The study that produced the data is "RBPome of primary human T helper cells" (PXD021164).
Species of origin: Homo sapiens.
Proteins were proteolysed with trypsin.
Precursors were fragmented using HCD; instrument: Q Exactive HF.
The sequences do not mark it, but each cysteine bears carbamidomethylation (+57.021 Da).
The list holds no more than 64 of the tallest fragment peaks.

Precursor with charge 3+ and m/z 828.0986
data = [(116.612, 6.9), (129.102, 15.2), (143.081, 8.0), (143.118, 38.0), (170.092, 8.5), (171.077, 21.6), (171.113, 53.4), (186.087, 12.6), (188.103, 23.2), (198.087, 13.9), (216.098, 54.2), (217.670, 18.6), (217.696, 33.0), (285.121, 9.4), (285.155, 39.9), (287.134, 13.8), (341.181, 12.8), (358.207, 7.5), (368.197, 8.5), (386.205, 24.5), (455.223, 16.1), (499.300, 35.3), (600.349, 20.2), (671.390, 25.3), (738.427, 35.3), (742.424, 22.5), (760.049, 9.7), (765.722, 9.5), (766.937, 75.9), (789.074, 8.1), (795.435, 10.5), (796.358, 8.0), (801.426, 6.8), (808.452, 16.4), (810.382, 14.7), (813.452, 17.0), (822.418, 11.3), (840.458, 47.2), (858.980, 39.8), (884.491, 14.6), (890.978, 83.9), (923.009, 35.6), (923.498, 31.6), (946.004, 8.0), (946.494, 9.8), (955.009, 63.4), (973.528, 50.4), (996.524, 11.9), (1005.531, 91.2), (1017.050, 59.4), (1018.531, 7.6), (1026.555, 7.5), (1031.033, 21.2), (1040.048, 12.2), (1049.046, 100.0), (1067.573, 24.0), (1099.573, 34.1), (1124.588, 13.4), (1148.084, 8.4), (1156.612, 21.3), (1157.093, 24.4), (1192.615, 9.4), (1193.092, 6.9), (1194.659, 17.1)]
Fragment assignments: y22^2 at 1049.046; y21^2 at 1005.531; y19^2 at 890.978; y20^2 at 955.009; internal-NT at 216.098; b2 at 171.113; y18^2 at 840.458; b3 at 285.155; a2 at 143.118; y23^2 at 1099.573; b4 at 386.205; internal-NT-CO at 188.103; b5-H2O at 455.223; internal-NT-H2O at 198.087; internal-ANT at 287.134; internal-AATP at 341.181; internal-AN at 186.087; y22-H2O^2 at 1040.048; y21-H2O^2 at 996.524; prec-NH3^3 at 822.418; y20-NH3^2 at 946.494; b4-H2O at 368.197; y24-NH3^2 at 1148.084; y20-H2O^2 at 946.004; internal-AA at 143.081; y7^2 at 358.207
Interpretation: VANTSTQTMGPRPAAAAAAATPAVRT
Assignment confidence: 0.90
Other contenders: none in contention
Modified residues: none | Error: -0.7 ppm | Neutral mass: 2481.274 Da